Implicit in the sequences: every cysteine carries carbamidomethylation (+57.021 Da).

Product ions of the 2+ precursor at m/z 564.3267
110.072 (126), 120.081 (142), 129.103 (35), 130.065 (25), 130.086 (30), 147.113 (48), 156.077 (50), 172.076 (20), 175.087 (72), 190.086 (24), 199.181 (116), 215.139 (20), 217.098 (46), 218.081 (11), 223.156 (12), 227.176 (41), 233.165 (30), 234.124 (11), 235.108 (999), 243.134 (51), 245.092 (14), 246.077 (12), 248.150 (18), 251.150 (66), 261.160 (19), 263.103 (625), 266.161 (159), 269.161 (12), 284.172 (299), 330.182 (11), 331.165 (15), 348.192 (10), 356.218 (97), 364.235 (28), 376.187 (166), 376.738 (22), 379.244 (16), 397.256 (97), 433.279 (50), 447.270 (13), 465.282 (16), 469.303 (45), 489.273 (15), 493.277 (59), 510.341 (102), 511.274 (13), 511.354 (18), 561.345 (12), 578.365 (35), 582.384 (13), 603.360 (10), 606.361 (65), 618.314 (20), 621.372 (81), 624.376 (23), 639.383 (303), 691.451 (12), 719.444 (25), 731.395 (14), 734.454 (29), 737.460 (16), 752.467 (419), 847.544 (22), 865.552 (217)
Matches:
  DFLIELLHK	0.99
Mass error: +0.2 ppm
Source protein: Dynactin subunit 1 (DCTN1, Q14203)
Position in protein: 700-708
Peak identities: 110.072 imm. H, 120.081 imm. F, 129.103 y1-18, 130.086 y1-17, 147.113 y1, 199.181 internal LI-28, 215.139 internal IE-28, 223.156 internal LH-28, 227.176 internal LI, 233.165 internal FL-28, 235.108 a2, 243.134 internal IE, 245.092 b2-18, 251.150 internal LH, 261.160 internal FL, 263.103 b2, 266.161 y2-18, 284.172 y2, 348.192 a3, 356.218 internal LIE, 364.235 internal LLH, 376.187 b3, 376.738 y6^2, 379.244 y3-18, 397.256 y3, 433.279 y7^2, 469.303 internal LIEL, 489.273 b4, 493.277 internal ELLH, 510.341 y4, 618.314 b5, 621.372 y5-18, 639.383 y5, 731.395 b6, 734.454 y6-18, 752.467 y6, 847.544 y7-18, 865.552 y7

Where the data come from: Species: Homo sapiens. The data were collected using HCD fragmentation.